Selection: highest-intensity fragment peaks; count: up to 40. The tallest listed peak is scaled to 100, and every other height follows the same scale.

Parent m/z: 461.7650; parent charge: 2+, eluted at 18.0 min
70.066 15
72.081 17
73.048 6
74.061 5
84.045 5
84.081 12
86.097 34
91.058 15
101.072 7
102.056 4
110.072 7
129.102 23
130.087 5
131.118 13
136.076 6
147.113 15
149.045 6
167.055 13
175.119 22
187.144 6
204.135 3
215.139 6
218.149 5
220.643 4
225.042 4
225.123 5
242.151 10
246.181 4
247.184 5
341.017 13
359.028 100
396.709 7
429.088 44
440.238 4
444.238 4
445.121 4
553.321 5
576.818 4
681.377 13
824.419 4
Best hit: LQQLQHR - 99%
Modifications: none; Formula: C39H67N15O11; Mass error: +1.1 ppm; Bonds covered: 4 of 6; Neutral mass: 921.515 Da; Order taken from the database: L1-Q2, Q5-H6
Peak assignments:
y1	175.119
y3	440.238
y4	553.321
y5	681.377
b2	242.151
y6-17(2+)	396.709
b2-17	225.123
imm(Q-17)	84.045
imm(L/I)	86.097
imm(Q)	101.072
imm(H)	110.072

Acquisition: Species of origin: Homo sapiens. Sample details: strain: HEK293; material: cell lysate; extract: GFP-Trap affinity pull-down. Peptides were produced with trypsin as the protease. Tandem mass spectra were obtained on Q Exactive HF-X by means of HCD fragmentation.